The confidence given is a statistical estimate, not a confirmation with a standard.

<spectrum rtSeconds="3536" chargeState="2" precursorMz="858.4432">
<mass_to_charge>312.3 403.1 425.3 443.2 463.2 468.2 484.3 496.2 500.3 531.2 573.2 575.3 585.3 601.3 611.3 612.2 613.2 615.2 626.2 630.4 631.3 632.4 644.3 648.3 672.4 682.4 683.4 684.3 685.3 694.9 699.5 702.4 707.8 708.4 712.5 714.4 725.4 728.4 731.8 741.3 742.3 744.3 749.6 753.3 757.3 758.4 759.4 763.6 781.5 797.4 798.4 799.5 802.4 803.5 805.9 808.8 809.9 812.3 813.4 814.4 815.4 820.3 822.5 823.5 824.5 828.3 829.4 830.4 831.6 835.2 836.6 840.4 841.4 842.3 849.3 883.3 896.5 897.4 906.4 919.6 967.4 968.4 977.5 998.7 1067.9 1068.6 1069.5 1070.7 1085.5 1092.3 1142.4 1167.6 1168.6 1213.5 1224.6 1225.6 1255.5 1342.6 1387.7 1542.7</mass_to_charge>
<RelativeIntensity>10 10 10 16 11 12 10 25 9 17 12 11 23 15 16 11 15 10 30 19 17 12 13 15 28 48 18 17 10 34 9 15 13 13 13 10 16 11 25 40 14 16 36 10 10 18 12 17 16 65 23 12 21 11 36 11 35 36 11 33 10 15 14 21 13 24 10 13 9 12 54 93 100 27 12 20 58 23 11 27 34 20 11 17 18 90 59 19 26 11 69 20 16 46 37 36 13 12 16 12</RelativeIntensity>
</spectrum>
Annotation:
y2 or b3-NH3	312.3
y3	425.3
y9 2+	484.3
y4	496.2
b5-H2O	531.2
y5	611.3
b6-H2O	630.4
b6	648.3
y6	682.4
y6 13C	683.4
y14 2+	758.4
y7	797.4
y7 13C	798.4
b8-H2O	802.4
y8	896.5
y8 13C	897.4
b9	919.6
y9	967.4
y9 13C	968.4
y10	1068.6
y10 13C	1069.5
y11	1167.6
y11 13C	1168.6
y12	1224.6
y13	1387.7
Proposed peptide: VTQYGVTAVDADALHR 99%
Modified residues: none
Elemental formula: C74H118N22O25
Share of listed intensity explained: 32%
Backbone bonds with an ion: 12 of 15
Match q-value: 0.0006
Protein match: Glu/Leu/Phe/Val dehydrogenase family protein (MXAN_1074, Q1DDD9)
Precursor neutral mass: 1714.872 Da
Peptide ends: one end was not made by the enzyme

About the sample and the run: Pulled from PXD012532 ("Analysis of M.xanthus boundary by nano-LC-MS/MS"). Sample: Myxococcus xanthus DK 1622. Recorded for this sample: strain: DK1622; material: colony cells from interaction zone; medium: CTT agar (1.5%); pairing: wild type with wild type (non-boundary); genotype: wild type. Digestion was done with trypsin. Setup: LTQ Orbitrap Velos, CID. Fragment tolerance: 0.5 m/z.